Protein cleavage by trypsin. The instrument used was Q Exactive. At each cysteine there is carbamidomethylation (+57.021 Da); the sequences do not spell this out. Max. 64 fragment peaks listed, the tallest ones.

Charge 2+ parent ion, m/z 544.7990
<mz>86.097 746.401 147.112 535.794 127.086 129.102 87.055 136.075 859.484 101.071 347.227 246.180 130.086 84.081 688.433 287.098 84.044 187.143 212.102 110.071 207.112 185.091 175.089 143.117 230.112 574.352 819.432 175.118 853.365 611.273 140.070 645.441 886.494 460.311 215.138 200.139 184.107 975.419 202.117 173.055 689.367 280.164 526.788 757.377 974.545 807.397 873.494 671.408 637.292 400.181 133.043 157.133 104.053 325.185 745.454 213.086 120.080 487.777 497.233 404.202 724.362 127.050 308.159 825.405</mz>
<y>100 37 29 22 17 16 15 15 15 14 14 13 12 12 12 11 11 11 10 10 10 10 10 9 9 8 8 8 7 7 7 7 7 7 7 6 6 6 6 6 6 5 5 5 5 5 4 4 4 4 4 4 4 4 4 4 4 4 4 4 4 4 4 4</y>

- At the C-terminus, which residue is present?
  K (lysine).

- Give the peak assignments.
  y1 147.112, y2 246.180, y3 347.227, y4 460.311, y5 574.352, y7 746.401, y8 859.484, b2 230.112, y1-H2O 129.102, y1-NH3 130.086, b2-H2O 212.102, b2-NH3 213.086, b3-H2O 325.185, b5-H2O 497.233, b6-H2O 611.273, b7-H2O 724.362, b8-H2O 825.405, a1 101.071, a2 202.117, precursor-H2O²⁺ 535.794, int GD 173.055, int TL-CO 187.143, int TL 215.138, int GDN 287.098, int LGDN 400.181, Q-NH3 immonium 84.044, K-NH3 immonium 84.081, L/I immonium 86.097, N immonium 87.055

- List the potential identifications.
  QTLGDNITVK
Est. probability: 0.99

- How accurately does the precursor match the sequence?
  Since the calculated m/z is 544.8009, the error works out to -3.6 ppm.

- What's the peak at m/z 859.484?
  Peak at m/z 859.484, assigned y8: the last 8 residues (LGDNITVK), charge 1+.

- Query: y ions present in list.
  y1, y2, y3, y4, y5, y7 and y8.